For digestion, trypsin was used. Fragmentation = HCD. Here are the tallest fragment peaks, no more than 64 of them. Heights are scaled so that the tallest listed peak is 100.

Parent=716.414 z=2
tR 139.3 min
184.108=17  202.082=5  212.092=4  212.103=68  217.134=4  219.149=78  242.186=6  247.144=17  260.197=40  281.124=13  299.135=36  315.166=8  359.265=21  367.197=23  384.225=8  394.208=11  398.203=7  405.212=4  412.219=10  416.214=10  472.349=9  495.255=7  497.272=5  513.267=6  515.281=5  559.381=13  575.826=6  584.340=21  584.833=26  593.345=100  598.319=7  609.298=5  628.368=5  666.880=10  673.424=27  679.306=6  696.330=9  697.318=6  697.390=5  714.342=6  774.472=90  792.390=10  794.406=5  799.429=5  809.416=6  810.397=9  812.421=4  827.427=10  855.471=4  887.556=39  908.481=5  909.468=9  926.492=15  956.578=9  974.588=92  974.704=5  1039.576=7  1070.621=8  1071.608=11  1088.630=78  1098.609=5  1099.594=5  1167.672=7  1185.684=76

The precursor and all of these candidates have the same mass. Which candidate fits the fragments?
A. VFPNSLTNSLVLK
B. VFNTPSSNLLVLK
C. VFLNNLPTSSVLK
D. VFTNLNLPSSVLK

Best fit: A
Matched ions (b and y): 13 for A, 7 for B, 6 for C and 6 for D.

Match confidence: almost certain, 99%
Assignments: 184.108: int. PN-CO, 202.082: int. NS, 212.103: int. PN, 219.149: a2, 242.186: y2-H2O, 247.144: b2, 260.197: y2, 281.124: int. PNS-H2O, 299.135: int. PNS, 315.166: int. NSL, 359.265: y3, 412.219: int. PNSL, 416.214: int. NSLT, 472.349: y4, 513.267: int. PNSLT, 559.381: y5, 584.340: y11-H2O^2, 584.833: y11-NH3^2, 593.345: y11^2, 666.880: y12^2, 673.424: y6, 774.472: y7, 887.556: y8, 956.578: y9-H2O, 974.588: y9, 1070.621: y10-H2O, 1071.608: y10-NH3, 1088.630: y10, 1167.672: y11-H2O, 1185.684: y11